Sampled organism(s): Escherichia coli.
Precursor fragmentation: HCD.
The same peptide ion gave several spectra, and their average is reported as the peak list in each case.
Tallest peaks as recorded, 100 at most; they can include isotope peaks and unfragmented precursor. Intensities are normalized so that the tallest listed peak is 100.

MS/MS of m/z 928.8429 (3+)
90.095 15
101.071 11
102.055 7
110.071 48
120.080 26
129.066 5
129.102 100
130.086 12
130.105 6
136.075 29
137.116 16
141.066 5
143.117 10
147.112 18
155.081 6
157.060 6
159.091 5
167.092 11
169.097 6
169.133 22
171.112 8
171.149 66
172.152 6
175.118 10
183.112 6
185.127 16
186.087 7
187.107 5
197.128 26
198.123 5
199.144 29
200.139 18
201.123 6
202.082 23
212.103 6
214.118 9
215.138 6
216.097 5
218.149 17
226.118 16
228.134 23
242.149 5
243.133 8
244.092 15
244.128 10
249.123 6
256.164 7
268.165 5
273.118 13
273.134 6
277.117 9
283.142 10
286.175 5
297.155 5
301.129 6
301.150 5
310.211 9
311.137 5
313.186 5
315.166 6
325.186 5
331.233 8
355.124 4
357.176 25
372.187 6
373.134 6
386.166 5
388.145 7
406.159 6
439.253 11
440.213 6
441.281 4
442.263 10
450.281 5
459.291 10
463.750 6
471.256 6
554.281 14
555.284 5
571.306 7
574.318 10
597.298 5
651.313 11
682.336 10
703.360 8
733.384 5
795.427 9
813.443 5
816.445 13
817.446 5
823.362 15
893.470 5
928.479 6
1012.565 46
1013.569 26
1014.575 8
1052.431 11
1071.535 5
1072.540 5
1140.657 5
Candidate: VVSNAN(deam)KVNLKFEEAKPVLEDQLAK (80%); alternatively VVSN(deam)ANKVNLKFEEAKPVLEDQLAK (10%); alternatively VVSNANKVN(deam)LKFEEAKPVLEDQLAK (5%)
From protein: TraT complement resistance protein (traT, P13979)
Location: 214-238
Annotated peaks for the leading candidate: imm(Q) (101.071); imm(E) (102.055); imm(F) (120.080); y1-H2O (129.102); y1-NH3 (130.086); y1-H2O 13C (130.105); y1 (147.112); a2 (171.149); a2 13C (172.152); b2 (199.144); y2-H2O (200.139); y2-NH3 (201.123); y2 (218.149); b3-H2O (268.165); int(SNA) (273.118); int(VSN-H2O) (283.142); b3 (286.175); int(VSN) (301.150); int(PVL) (310.211); int(QLA) (313.186); int(AN(deam)K) (315.166); y3 (331.233); int(EDQ-H2O) (355.124); int(DQL) (357.176); int(VSNA) (372.187); int(EDQ) (373.134); int(SNAN(deam)) (388.145); int(FEE) (406.159); int(PVLE) (439.253); y4-H2O (441.281); y4-NH3 (442.263); y4 (459.291); b5 (471.256); int(PVLED) (554.281); int(PVLED) 13C (555.284); y5 (574.318); int(PVLEDQ) (682.336); y6 (703.360); b8-H2O (795.427); b8 (813.443); y7 (816.445); y7 13C (817.446); y9 (1012.565); y9 13C (1013.569); y9 13C2 (1014.575); y10 (1140.657)